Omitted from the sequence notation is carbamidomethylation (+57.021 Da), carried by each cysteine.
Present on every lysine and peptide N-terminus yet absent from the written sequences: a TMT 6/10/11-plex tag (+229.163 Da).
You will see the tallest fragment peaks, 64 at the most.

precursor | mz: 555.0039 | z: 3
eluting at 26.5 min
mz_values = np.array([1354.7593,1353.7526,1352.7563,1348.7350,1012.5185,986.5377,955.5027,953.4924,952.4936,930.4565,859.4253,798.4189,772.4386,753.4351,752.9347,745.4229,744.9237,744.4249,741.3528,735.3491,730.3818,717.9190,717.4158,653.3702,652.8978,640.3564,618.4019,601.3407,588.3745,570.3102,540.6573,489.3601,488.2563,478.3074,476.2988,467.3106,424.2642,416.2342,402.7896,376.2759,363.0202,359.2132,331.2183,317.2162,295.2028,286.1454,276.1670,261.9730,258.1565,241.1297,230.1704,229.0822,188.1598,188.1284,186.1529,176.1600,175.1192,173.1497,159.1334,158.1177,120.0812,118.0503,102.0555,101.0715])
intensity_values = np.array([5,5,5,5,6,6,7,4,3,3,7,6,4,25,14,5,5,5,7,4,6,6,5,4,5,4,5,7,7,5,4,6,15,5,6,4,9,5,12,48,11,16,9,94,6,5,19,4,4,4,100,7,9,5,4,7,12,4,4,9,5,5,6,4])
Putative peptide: EELEEAKK
Reliability: 99%
PTMs: only the fixed ones
Chemical formula: C65[13C]12H130N13[15N]3O23
Calculated monoisotopic mass: 1661.9808 Da
Error: +5.4 ppm
Specificity: one end was not made by the enzyme
Order taken from the database: none
Assigned peaks: Imm-E 102.0555, whole tag 230.1704, a1 331.2183, b1 359.2132, y1 376.2759, y3^2 402.7896, y4^2 467.3106, b2 488.2563, y6^2 588.3745, b3 601.3407, y7^2 652.8978, b4 730.3818, b5 859.4253, b6 930.4565

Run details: This one is from Mus musculus. Recorded for this sample: strain: C57BL/6 background; material: tibialis anterior muscle; health: mixed: healthy and Duchenne muscular dystrophy models; time: 80 weeks of age; multiplexed genotypes: wild type, mdx, mdx52 (3 mice each); fraction: IEF fraction 49. Digest: trypsin. Run on Q Exactive, fragmented with HCD.